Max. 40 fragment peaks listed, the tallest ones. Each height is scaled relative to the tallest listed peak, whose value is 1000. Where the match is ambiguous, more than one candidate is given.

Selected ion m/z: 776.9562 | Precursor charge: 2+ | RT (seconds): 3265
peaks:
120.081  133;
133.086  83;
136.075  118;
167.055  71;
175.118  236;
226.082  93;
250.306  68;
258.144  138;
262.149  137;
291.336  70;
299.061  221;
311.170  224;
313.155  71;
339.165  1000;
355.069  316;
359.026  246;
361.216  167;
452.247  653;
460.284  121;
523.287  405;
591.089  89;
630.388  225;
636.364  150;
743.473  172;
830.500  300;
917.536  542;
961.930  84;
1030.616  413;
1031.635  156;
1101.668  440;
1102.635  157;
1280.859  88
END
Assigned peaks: 175.12: y1, 262.15: y2, 361.22: y3, 460.28: y4, 630.39: y6, 743.47: y7, 830.50: y8, 917.54: y9, 1030.62: y10, 1101.67: y11, 226.08: b3, 339.17: b4, 452.25: b5, 523.29: b6, 636.36: b7, 311.17: a4
Best candidate: GN[Ammonia-loss]ALLALSSLAVVVSR
Probability correct: 0.70
Observed mass: 1551.898 Da

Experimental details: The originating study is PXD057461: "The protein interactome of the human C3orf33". The origin of the sample is Homo sapiens. Digested with trypsin. Data acquired on Q Exactive.